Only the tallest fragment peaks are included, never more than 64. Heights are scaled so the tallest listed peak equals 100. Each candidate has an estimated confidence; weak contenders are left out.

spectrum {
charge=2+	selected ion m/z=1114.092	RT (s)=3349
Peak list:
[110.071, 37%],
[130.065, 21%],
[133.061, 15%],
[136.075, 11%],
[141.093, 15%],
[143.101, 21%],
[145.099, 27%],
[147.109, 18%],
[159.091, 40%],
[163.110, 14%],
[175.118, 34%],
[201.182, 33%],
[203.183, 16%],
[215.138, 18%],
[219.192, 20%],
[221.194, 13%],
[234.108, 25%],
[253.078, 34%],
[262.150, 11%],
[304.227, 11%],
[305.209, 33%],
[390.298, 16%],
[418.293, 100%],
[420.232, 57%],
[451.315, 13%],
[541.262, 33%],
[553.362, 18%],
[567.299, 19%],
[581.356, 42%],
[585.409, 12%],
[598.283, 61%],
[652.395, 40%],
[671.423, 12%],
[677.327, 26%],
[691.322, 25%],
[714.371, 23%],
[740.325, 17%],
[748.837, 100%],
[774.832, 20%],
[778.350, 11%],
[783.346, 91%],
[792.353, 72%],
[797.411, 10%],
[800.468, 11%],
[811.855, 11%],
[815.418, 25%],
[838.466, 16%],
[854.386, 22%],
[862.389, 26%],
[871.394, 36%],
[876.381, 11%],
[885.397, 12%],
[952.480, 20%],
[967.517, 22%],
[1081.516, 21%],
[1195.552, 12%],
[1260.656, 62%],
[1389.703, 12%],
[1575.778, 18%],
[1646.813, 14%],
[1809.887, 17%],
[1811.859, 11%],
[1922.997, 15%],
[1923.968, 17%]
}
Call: [iTRAQ8plex]-LYAWEPSFEEQVLGVR (0.99)
PTMs: an iTRAQ 8-plex tag on the N-terminus
Chemical formula: C97[13C]7H155N24[15N]O29
Calculated mass: 2226.1628 Da
Backbone bonds with an ion: 8 of 15
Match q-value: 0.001
Protein match: Putative multidrug resistance-associated protein 1 isoform X4 (C7M84_008476, A0A423T9H1)
Protein's organism: Penaeus vannamei
Fragment ions: y1 175.118; y6 671.423; y7 800.468; y11 1260.656; y12 1389.703; y13 1575.778; y14 1646.813; y15 1809.887; b1 418.293; b2 581.356; b3 652.395; b4 838.466; b5 967.517; a1 390.298; a2 553.362; immonium Y 136.075; immonium W 159.091

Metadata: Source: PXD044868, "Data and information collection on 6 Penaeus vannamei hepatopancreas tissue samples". Species of origin: Penaeus vannamei. The proteins were cleaved with trypsin. Instrument: Q Exactive HF.